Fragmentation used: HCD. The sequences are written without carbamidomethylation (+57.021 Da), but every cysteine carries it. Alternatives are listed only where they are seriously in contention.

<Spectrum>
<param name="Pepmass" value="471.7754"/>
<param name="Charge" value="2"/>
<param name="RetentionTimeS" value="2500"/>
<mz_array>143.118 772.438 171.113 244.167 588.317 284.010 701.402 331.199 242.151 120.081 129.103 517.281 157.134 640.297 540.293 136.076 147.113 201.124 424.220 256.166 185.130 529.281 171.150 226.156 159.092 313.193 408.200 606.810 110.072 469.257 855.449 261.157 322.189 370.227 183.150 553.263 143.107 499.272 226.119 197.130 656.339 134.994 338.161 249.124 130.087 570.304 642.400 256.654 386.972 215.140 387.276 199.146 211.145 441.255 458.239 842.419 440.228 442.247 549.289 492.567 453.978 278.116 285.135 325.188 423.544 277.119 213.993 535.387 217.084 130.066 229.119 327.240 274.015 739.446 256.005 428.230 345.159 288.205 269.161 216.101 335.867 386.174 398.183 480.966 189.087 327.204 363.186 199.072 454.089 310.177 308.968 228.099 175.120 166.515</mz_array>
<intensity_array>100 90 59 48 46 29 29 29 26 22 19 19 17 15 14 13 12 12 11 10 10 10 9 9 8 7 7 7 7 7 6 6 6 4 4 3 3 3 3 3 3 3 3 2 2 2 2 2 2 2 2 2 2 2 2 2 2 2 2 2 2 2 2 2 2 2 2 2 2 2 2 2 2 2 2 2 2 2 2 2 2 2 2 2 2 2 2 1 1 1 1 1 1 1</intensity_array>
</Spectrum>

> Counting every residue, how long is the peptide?
Its length is 9 residues.

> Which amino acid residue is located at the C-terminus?
Lysine, K.

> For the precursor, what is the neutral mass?
Computed: 941.536 Da. Method: (m/z − 1.00728) × 2.

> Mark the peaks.
147.113 y1, 244.167 y2, 331.199 y3, 517.281 y4, 588.317 y5, 701.402 y6, 772.438 y7, 171.113 b2, 242.151 b3, 129.103 y1-H2O, 130.087 y1-NH3, 226.156 y2-H2O, 499.272 y4-H2O, 570.304 y5-H2O, 143.118 a2, 157.134 AL-CO internal, 185.130 AL internal, 256.166 ALA internal, 345.159 AWS internal, 442.247 ALAW internal, 458.239 LAWS internal, 159.092 imm(W)

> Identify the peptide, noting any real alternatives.
AVALAWSPK 99%